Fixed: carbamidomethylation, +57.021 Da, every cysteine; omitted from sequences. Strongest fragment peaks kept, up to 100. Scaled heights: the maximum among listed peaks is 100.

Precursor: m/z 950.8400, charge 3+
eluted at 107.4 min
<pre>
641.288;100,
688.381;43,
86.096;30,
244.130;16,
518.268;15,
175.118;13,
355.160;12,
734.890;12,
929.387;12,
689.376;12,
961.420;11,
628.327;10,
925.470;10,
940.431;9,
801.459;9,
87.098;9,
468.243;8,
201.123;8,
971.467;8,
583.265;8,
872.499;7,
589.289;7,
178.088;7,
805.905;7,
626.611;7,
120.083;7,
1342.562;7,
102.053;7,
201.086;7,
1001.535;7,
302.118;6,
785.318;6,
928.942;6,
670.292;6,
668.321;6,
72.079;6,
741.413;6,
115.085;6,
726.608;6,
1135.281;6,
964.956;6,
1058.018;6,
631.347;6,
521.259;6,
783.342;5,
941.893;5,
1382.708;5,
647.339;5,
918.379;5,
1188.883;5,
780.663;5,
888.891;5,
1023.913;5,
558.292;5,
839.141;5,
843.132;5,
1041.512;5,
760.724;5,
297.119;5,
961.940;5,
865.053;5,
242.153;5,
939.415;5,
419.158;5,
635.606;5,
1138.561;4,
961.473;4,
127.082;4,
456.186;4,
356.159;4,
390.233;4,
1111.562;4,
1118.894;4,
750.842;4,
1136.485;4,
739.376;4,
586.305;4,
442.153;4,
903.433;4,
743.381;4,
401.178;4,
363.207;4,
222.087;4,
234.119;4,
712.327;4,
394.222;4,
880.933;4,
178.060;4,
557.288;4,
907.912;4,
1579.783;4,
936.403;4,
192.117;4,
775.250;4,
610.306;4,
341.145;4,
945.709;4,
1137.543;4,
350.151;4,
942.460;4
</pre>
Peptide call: TVINEALNDALLDPEQLEAIGITNQR
Match confidence: firm
Elemental formula: C122H204N34O44 | Share of listed intensity explained: 28% | Bond coverage: 13 of 25 | Protein: Glycerol kinase (glpK, I3R4Z8) | Residues: 59-84 | Protein's organism: Haloferax mediterranei | Measured neutral mass: 2849.498 Da | Residues the ladder does not order: T1-V2, I3-E5, N8-A10, L11-D13, P14-L17, T23-Q25
Peak labels:
| m/z | ion |
|---|---|
| 72.079 | imm. V |
| 86.096 | imm. L/I |
| 175.118 | y1 |
| 201.123 | b2 |
| 355.160 | int PEQ |
| 468.243 | int PEQL |
| 518.268 | y4 |
| 557.288 | b5 |
| 628.327 | b6 |
| 631.347 | y5 |
| 668.321 | int PEQLEA |
| 688.381 | y6 |
| 734.890 | y13^2 |
| 741.413 | b7 |
| 801.459 | y7 |
| 872.499 | y8 |
| 1001.535 | y9 |
| 1041.512 | b10 |
| 1382.708 | b13 |

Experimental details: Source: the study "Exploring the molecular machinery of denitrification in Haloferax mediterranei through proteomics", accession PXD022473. This sample is of Haloferax mediterranei ATCC 33500 origin. The sample: strain: R-4 (ATCC 33500); material: membrane fraction (detergent micelles); genotype: wild type; treatment: anaerobic with 50 mM nitrate (denitrifying); time: 6 days anaerobic incubation; medium: 20% salt water with 0.5% yeast extract; extract: Triton X-100 solubilised membrane proteins; method: reversed-phase peptide LC, positive ESI QTOF, Auto MS/MS. The peptides come from proteins digested with trypsin. Fragmentation | CID.